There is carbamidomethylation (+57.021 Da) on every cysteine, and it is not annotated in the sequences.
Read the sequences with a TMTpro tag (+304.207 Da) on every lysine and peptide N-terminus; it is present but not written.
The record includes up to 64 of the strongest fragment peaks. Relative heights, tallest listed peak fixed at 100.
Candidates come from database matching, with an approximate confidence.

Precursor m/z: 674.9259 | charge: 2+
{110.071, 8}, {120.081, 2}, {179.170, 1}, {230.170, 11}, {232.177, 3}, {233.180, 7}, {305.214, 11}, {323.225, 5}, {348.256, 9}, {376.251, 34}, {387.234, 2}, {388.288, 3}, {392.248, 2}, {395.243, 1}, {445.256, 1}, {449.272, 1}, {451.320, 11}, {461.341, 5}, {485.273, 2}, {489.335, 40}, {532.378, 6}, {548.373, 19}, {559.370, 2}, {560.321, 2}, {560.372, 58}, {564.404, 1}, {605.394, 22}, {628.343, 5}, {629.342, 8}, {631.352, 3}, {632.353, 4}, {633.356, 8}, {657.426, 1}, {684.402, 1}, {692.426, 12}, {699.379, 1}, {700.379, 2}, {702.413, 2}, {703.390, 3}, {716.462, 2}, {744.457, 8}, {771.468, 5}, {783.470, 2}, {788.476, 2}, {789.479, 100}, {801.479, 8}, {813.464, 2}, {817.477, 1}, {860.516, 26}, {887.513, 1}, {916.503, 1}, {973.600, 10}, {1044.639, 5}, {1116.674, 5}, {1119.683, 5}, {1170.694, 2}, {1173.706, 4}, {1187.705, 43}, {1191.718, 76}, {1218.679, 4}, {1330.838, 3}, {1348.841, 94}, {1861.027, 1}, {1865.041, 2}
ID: ALAPSGPK
Confidence: confident, 99%
Lower-ranked matches: none found
Formula: C49[13C]14H107N11[15N]4O16; Calculated mass: 1347.8371 Da; Error: +0.1 ppm; Explained intensity: 66%; Cleavages seen: 7 of 7; Organism: Rattus norvegicus
Fragment assignments: 305.214 [tag ion] | 348.256 [a1] | 376.251 [b1] | 395.243 [y5(2+)] | 451.320 [y1] | 461.341 [a2] | 489.335 [b2] | 532.378 [a3] | 548.373 [y2] | 560.372 [b3] | 605.394 [y3] | 657.426 [b4] | 692.426 [y4] | 716.462 [a5] | 744.457 [b5] | 771.468 [y5-H2O] | 783.470 [b6-H2O] | 789.479 [y5] | 801.479 [b6] | 860.516 [y6] | 973.600 [y7] | 1348.841 [precursor]

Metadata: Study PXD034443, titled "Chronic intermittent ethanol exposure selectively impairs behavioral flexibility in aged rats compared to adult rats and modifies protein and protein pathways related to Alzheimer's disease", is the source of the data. The analysed material came from Rattus norvegicus. Recorded for this sample: material: hippocampus; time: aged (70 weeks old at start); tmt mix: ethanol gavage and water gavage rats; fraction: 12. enzyme=trypsin. Acquisition instrument: Q Exactive HF.